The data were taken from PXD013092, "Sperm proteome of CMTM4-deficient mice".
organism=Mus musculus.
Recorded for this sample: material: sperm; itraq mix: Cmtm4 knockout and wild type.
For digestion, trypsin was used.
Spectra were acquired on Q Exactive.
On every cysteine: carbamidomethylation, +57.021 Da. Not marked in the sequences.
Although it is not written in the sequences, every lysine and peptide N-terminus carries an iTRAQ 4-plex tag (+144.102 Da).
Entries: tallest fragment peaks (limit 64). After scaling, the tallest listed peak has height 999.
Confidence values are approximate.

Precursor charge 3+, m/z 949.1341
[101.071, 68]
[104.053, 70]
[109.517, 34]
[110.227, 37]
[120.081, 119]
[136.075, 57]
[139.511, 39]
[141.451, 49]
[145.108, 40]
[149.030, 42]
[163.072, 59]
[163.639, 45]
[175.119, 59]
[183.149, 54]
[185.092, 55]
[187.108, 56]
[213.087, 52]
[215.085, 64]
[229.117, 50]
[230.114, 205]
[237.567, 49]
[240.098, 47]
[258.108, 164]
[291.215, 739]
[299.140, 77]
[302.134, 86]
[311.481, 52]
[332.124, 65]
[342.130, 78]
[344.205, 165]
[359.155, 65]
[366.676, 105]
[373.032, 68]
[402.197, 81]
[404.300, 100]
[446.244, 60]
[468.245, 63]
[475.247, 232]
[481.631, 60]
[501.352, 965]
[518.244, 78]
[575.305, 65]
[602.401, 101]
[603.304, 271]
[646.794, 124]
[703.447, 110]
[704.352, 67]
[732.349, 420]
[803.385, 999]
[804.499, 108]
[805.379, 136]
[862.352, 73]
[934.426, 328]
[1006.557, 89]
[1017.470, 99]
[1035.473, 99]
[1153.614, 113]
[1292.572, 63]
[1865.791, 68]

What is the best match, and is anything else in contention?
1. AQMQEAMTQEVSDVFSDTTTPIK 0.99

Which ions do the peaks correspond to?
* 291.215 = y1
* 404.300 = y2
* 501.352 = y3
* 602.401 = y4
* 703.447 = y5
* 804.499 = y6
* 1006.557 = y8
* 1153.614 = y9
* 344.205 = b2
* 475.247 = b3
* 603.304 = b4
* 732.349 = b5
* 803.385 = b6
* 934.426 = b7
* 1035.473 = b8
* 1292.572 = b10
* 1017.470 = b8-H2O
* 704.352 = a5
* 187.108 = int(VS)
* 229.117 = int(EV)
* 230.114 = int(TQ)
* 240.098 = int(QE-H2O)
* 258.108 = int(QE)
* 302.134 = int(VSD)
* 359.155 = int(TQE)
* 101.071 = immonium Q
* 104.053 = immonium M
* 120.081 = immonium F
* 145.108 = cleaved tag